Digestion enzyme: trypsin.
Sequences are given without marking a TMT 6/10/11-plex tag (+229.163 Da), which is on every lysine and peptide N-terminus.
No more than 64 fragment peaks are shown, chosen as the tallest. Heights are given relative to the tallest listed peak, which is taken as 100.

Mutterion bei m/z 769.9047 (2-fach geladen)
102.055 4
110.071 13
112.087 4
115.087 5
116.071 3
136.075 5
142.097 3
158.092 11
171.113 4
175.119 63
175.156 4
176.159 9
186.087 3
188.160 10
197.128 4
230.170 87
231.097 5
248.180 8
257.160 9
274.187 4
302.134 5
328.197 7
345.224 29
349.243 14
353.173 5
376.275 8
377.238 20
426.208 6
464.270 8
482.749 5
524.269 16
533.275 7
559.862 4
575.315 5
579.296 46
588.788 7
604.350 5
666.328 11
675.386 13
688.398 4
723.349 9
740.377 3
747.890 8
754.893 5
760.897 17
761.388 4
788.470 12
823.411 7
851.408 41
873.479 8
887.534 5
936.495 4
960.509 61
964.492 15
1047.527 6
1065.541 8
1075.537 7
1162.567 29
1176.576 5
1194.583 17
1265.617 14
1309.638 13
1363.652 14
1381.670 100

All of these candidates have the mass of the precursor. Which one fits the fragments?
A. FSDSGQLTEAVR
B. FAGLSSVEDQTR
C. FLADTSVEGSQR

Candidate A.

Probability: 99%
Labelled peaks:
E immonium: 102.055
R-NH3 immonium: 112.087
y1-NH3: 158.092
internal AV: 171.113
y1: 175.119
internal GQ: 186.087
intact tag: 230.170
internal TE: 231.097
y2-NH3: 257.160
y2: 274.187
internal TEA: 302.134
y3-NH3: 328.197
y3: 345.224
a1: 349.243
b1: 377.238
b2: 464.270
y5: 575.315
b3: 579.296
b4: 666.328
y6: 688.398
b5: 723.349
p-H2O++: 760.897
p-NH3++: 761.388
a6: 823.411
b6: 851.408
y8: 873.479
a7: 936.495
y9: 960.509
b7: 964.492
b8-H2O: 1047.527
b8: 1065.541
y10: 1075.537
y11: 1162.567
b9-H2O: 1176.576
b9: 1194.583
b10: 1265.617